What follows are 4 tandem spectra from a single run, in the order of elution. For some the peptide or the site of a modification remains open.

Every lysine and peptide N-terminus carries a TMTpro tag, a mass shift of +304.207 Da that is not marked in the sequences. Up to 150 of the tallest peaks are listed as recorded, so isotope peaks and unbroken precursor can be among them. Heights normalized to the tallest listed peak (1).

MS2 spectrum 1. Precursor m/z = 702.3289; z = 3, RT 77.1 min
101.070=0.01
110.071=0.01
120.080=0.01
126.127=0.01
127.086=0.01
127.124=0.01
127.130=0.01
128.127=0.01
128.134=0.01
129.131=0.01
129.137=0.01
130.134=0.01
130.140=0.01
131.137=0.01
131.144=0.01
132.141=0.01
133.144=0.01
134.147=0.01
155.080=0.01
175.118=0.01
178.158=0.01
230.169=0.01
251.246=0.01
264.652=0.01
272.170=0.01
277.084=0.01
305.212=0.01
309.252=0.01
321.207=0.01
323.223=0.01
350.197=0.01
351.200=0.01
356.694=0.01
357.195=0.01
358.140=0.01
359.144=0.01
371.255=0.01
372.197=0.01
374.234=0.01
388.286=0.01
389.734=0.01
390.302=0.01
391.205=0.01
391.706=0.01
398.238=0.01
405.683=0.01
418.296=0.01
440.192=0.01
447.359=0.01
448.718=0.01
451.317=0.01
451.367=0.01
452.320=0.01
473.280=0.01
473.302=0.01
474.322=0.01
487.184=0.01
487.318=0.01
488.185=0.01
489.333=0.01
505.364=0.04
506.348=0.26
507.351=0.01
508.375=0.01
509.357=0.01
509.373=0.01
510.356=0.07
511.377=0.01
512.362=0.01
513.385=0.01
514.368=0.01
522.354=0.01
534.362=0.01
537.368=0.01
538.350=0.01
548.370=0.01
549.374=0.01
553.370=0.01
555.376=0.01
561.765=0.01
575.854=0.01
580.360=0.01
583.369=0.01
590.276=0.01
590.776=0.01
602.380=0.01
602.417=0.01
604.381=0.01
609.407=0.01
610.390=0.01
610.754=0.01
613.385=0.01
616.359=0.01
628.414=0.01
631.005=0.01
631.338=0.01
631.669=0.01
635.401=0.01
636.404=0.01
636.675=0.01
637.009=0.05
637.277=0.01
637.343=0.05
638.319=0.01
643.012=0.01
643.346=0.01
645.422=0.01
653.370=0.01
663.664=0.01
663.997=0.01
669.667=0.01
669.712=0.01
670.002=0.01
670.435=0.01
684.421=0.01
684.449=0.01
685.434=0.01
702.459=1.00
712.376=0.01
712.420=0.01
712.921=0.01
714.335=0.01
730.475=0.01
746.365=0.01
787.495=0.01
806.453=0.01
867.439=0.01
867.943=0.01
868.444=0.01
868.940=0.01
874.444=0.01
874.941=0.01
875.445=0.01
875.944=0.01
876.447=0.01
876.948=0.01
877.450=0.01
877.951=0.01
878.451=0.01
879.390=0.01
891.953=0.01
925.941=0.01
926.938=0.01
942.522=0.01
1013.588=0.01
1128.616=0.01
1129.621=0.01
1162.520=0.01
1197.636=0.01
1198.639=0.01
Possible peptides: {"LAIQGPEDS(ph)PSRQS(ph)R": "20%", "LAIQGPEDS(ph)PS(ph)RQSR": "20%", "none of these": "60%"}
These differ only in where the modification sits.
Annotated peaks, taking the likeliest candidate: y1 at 175.118, y6^2 at 405.683, b1 at 418.296, b2 at 489.333, b3 at 602.417, b4 at 730.475, b5 at 787.495, b7 at 1013.588, b8 at 1128.616, y3-H3PO4 at 372.197, y4-H3PO4^2 at 264.652, y6-H3PO4 at 712.376, y6-H3PO4^2 at 356.694, y7-H3PO4 at 879.390, y7-H3PO4^2 at 440.192, y10-H3PO4^2 at 610.754, b9-H3PO4 at 1197.636, a1 at 390.302, prec-H3PO4^3 at 669.667, Imm-Q at 101.070, tag ion at 305.212, reporter at 126.127, reporter at 127.124, reporter at 127.130, reporter at 128.127, reporter at 128.134, reporter at 129.131, reporter at 129.137, reporter at 130.134, reporter at 130.140, reporter at 131.137, reporter at 131.144, reporter at 132.141, reporter at 133.144, reporter at 134.147, y6-H3PO4^2 isotope at 357.195, prec-H3PO4^3 isotope at 670.002, b8 isotope at 1129.621, b9-H3PO4 isotope at 1198.639

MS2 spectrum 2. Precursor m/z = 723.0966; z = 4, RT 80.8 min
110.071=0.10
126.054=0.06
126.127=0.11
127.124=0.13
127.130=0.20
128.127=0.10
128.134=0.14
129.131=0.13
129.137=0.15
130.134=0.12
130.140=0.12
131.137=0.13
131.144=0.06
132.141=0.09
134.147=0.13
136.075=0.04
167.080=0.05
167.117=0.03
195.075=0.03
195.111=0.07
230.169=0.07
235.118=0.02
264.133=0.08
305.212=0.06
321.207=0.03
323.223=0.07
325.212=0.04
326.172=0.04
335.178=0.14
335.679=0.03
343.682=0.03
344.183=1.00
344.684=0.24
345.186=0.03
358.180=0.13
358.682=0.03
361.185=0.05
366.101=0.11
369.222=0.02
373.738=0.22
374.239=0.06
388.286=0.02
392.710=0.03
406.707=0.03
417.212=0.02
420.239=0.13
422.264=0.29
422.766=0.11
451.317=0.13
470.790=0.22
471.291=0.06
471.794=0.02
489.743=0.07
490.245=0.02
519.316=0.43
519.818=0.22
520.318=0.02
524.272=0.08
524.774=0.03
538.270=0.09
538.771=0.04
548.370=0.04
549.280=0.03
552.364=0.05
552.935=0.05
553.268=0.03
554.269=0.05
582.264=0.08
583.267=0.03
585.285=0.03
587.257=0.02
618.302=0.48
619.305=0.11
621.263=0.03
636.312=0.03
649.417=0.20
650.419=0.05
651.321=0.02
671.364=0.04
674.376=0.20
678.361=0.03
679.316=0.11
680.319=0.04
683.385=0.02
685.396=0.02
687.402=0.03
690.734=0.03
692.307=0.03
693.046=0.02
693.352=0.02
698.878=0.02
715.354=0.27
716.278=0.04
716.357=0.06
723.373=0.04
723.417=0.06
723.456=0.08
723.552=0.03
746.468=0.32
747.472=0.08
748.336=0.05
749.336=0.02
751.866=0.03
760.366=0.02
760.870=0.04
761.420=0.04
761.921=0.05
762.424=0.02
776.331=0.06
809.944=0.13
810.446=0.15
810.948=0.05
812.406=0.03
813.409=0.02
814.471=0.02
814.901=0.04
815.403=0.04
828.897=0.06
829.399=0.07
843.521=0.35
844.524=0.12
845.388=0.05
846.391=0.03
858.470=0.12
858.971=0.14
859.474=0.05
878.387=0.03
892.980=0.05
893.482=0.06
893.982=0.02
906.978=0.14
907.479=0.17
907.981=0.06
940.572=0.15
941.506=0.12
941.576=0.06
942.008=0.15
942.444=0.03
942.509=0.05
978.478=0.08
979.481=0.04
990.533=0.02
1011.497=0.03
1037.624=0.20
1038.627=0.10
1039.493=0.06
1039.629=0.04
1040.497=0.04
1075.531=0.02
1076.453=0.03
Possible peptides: {"DES(ph)PPPS(ph)PPPSYHPPPPPTK": "99%"}
Annotated peaks: y1 at 451.317, y2 at 552.364, y3 at 649.417, y3^2 at 325.212, y4 at 746.468, y4^2 at 373.738, y5 at 843.521, y5^2 at 422.264, y6 at 940.572, y6^2 at 470.790, y7 at 1037.624, y7^2 at 519.316, y11^2 at 761.420, y12^2 at 809.944, y13^2 at 858.470, b1 at 420.239, b2 at 549.280, b3 at 716.278, y14-H3PO4^2 at 892.980, y15-H3PO4^2 at 941.506, b3-H3PO4 at 618.302, b4-H3PO4 at 715.354, b5-H3PO4 at 812.406, b7-H3PO4 at 1076.453, int PP-CO at 167.117, int PP at 195.111, int HP at 235.118, int PPSYH at 582.264, int PPPSYH at 679.316, Imm-H at 110.071, Imm-Y at 136.075, tag ion at 305.212, reporter at 126.127, reporter at 127.124, reporter at 127.130, reporter at 128.127, reporter at 128.134, reporter at 129.131, reporter at 129.137, reporter at 130.134, reporter at 130.140, reporter at 131.137, reporter at 131.144, reporter at 132.141, reporter at 134.147, y4^2 isotope at 374.239, y5^2 isotope at 422.766, y6^2 isotope at 471.291, y6^2 2nd isotope at 471.794, y7^2 isotope at 519.818, y7^2 2nd isotope at 520.318, int PPSYH isotope at 583.267, b3-H3PO4 isotope at 619.305, y3 isotope at 650.419, int PPPSYH isotope at 680.319, b4-H3PO4 isotope at 716.357, y4 isotope at 747.472, y11^2 isotope at 761.921, y11^2 2nd isotope at 762.424, y12^2 isotope at 810.446, y12^2 2nd isotope at 810.948, b5-H3PO4 isotope at 813.409, y5 isotope at 844.524, y13^2 isotope at 858.971, y13^2 2nd isotope at 859.474, y14-H3PO4^2 isotope at 893.482, y14-H3PO4^2 2nd isotope at 893.982, y6 isotope at 941.576, y15-H3PO4^2 isotope at 942.008, y15-H3PO4^2 2nd isotope at 942.509, y7 isotope at 1038.627, y7 2nd isotope at 1039.629

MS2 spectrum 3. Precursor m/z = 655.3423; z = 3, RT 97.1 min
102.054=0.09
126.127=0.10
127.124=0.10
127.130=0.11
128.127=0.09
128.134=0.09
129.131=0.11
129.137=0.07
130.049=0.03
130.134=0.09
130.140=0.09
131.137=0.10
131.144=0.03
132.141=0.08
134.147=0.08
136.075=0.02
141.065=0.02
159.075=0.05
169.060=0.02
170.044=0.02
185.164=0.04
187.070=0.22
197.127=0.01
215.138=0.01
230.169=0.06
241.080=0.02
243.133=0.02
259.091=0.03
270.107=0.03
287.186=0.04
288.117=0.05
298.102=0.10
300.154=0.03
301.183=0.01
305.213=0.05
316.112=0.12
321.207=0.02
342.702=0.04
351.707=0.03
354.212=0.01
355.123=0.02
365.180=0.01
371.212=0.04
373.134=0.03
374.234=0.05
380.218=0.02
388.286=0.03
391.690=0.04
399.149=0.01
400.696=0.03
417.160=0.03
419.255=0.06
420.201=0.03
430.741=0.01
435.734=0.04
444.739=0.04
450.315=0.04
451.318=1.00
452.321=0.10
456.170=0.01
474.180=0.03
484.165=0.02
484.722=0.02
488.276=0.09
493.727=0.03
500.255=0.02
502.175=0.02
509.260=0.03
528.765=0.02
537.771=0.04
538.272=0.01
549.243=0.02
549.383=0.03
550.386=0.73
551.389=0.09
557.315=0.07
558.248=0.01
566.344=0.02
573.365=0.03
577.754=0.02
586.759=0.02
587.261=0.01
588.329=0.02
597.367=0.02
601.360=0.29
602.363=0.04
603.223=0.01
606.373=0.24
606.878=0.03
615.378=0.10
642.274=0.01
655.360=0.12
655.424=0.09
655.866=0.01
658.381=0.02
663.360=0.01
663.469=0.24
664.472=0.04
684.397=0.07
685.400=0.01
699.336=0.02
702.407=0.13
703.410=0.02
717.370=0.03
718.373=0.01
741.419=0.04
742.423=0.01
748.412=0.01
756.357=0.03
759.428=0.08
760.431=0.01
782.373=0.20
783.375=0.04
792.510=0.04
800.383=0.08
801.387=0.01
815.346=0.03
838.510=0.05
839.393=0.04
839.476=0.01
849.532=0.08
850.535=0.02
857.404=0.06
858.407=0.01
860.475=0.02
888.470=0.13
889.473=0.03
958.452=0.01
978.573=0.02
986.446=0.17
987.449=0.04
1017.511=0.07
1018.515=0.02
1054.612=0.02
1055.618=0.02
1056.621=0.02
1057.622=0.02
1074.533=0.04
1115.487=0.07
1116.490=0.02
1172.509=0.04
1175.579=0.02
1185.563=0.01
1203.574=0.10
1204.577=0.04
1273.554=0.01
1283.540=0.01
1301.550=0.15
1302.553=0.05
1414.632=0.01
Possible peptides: {"NS(ph)LTGEEGELVK": "98%"}
Annotated peaks: y1 at 451.318, y2 at 550.386, y3 at 663.469, y4 at 792.510, y5 at 849.532, y6 at 978.573, b1 at 419.255, b3 at 699.336, b4 at 800.383, b5 at 857.404, b6 at 986.446, b7 at 1115.487, b8 at 1172.509, b9 at 1301.550, b10 at 1414.632, b2-H3PO4 at 488.276, b3-H3PO4 at 601.360, b4-H3PO4 at 702.407, b4-H2O at 782.373, b5-H3PO4 at 759.428, b5-H2O at 839.393, b6-H3PO4 at 888.470, b7-H3PO4 at 1017.511, b8-H3PO4 at 1074.533, b9-H3PO4 at 1203.574, b9-H2O at 1283.540, a6 at 958.452, a9 at 1273.554, int TG-H2O at 141.065, int TG at 159.075, int GE-H2O at 169.060, int GE at 187.070, int LT-H2O at 197.127, int LT at 215.138, int EE-H2O at 241.080, int EL at 243.133, int EE at 259.091, int TGE-H2O at 270.107, int TGE at 288.117, int GEE-H2O at 298.102, int GEL at 300.154, int GEE at 316.112, int GEEG at 373.134, int TGEE at 417.160, Imm-E at 102.054, tag ion at 305.213, reporter at 126.127, reporter at 127.124, reporter at 127.130, reporter at 128.127, reporter at 128.134, reporter at 129.131, reporter at 129.137, reporter at 130.134, reporter at 130.140, reporter at 131.137, reporter at 131.144, reporter at 132.141, reporter at 134.147, y1 isotope at 452.321, y2 isotope at 551.389, b3-H3PO4 isotope at 602.363, y3 isotope at 664.472, b4-H3PO4 isotope at 703.410, b5-H3PO4 isotope at 760.431, b4-H2O isotope at 783.375, b4 isotope at 801.387, y5 isotope at 850.535, b5 isotope at 858.407, b6-H3PO4 isotope at 889.473, b6 isotope at 987.449, b7-H3PO4 isotope at 1018.515, b7 isotope at 1116.490, b9-H3PO4 isotope at 1204.577, b9 isotope at 1302.553

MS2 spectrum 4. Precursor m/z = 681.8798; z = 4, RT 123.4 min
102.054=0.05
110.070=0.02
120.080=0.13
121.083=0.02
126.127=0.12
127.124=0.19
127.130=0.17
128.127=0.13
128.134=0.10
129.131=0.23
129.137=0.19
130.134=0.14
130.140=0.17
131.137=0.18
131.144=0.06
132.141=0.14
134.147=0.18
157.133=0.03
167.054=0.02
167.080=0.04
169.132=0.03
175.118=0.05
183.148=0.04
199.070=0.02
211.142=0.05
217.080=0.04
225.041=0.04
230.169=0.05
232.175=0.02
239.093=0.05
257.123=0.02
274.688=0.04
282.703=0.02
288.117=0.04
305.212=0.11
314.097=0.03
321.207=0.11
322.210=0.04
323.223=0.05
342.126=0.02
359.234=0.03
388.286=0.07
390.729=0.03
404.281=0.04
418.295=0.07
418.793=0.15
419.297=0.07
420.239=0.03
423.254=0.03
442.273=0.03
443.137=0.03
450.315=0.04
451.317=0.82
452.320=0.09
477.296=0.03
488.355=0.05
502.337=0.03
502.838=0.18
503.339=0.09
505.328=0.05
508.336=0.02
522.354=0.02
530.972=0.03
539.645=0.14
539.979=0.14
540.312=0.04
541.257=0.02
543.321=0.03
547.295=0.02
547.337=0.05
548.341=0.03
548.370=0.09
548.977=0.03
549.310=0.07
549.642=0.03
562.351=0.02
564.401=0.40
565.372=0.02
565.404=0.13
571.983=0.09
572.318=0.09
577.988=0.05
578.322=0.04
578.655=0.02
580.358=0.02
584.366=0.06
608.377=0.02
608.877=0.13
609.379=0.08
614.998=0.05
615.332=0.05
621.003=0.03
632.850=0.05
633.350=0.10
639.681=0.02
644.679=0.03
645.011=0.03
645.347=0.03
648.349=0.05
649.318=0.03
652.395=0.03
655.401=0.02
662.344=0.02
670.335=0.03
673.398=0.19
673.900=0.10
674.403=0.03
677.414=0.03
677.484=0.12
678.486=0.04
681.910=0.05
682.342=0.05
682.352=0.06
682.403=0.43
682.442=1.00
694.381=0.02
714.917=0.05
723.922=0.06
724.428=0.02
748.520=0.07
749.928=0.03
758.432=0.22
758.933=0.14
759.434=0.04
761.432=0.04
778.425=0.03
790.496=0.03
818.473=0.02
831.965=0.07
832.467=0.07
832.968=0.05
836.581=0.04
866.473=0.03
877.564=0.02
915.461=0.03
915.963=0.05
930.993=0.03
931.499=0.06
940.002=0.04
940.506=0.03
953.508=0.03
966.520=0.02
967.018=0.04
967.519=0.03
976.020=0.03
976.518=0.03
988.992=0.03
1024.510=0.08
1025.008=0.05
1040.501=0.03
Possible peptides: {"VKPAPDETS(ph)FSEALLK": "65%", "VKPAPDET(ph)SFSEALLK": "35%"}
These differ only in where the modification sits.
Annotated peaks, taking the likeliest candidate: y1 at 451.317, y2 at 564.401, y2^2 at 282.703, y3 at 677.484, y4 at 748.520, y5 at 877.564, b1 at 404.281, b2 at 836.581, b2^2 at 418.793, b4^2 at 502.838, b6^2 at 608.877, b7^2 at 673.398, b8^2 at 723.922, b12^2 at 988.992, b13^2 at 1024.510, b8-H2O^2 at 714.917, b9-H3PO4^2 at 758.432, b10-H3PO4^2 at 831.965, b11-H2O^2 at 915.461, b11-NH3^2 at 915.963, b12-H3PO4^2 at 940.002, int SE-H2O at 199.070, int SE at 217.080, int SEA at 288.117, int PDE at 342.126, Imm-E at 102.054, Imm-F at 120.080, tag ion at 305.212, reporter at 126.127, reporter at 127.124, reporter at 127.130, reporter at 128.127, reporter at 128.134, reporter at 129.131, reporter at 129.137, reporter at 130.134, reporter at 130.140, reporter at 131.137, reporter at 131.144, reporter at 132.141, reporter at 134.147, Imm-F isotope at 121.083, b2^2 isotope at 419.297, y1 isotope at 452.320, b4^2 isotope at 503.339, y2 isotope at 565.404, b6^2 isotope at 609.379, b7^2 isotope at 673.900, b7^2 2nd isotope at 674.403, y3 isotope at 678.486, b8^2 isotope at 724.428, b9-H3PO4^2 isotope at 758.933, b9-H3PO4^2 2nd isotope at 759.434, b10-H3PO4^2 isotope at 832.467, b10-H3PO4^2 2nd isotope at 832.968, b12-H3PO4^2 isotope at 940.506, b13^2 isotope at 1025.008

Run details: Sample details: fraction: 5. Digested with trypsin. Fragmentation was done with HCD.